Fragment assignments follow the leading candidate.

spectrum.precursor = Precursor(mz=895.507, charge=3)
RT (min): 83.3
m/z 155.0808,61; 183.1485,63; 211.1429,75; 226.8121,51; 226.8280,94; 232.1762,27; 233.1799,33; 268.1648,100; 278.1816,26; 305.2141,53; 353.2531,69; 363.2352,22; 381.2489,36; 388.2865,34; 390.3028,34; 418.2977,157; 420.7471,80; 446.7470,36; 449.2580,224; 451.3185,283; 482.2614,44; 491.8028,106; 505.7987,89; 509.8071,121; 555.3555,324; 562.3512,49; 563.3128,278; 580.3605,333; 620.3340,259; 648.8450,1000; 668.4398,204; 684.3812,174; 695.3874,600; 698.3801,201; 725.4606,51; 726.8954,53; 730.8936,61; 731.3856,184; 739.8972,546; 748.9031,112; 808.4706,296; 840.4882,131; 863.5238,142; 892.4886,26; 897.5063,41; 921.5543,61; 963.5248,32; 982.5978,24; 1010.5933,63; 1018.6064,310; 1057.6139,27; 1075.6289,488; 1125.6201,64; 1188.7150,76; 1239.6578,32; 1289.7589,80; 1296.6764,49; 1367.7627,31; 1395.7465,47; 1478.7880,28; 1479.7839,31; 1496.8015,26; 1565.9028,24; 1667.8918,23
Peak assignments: b10(2+) (648.8450), y3 (695.3874), b12-18(2+) (739.8972), y7 (1075.6289), y2 (580.3605), b2 (555.3555), y6 (1018.6064), y4 (808.4706), y1 (451.3185), b8(2+) (563.3128), b9(2+) (620.3340), b6(2+) (449.2580), b3 (668.4398), b11(2+) (698.3801), b1 (418.2977), b5 (840.4882), y6(2+) (509.8071), b12(2+) (748.9031), int. IGP (268.1648), b7(2+) (505.7987), y9 (1289.7589), b5(2+) (420.7471), y8 (1188.7150), int. PL (211.1429), b8 (1125.6201), b7 (1010.5933), int. PL-28 (183.1485), int. GP (155.0808), y5 (921.5543), tag ion (305.2141), b4 (725.4606), b10 (1296.6764), y2-18 (562.3512), b11 (1395.7465), b6 (897.5063), int. IGPL (381.2489), a1 (390.3028), b9 (1239.6578), b12-17 (1479.7839), a11 (1367.7627), b12-18 (1478.7880), y7-18 (1057.6139), b2(2+) (278.1816), b12 (1496.8015), a7 (982.5978), b4(2+) (363.2352)
Leading candidate: [TMTpro]-LHIGDGLDNGVTIGPLIDEK[TMTpro]
Chance of being right: 0.99
Intensity explained: 86%
Measured neutral mass: 2683.499 Da

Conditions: Cleaved with trypsin. These spectra were measured on Orbitrap Fusion Lumos.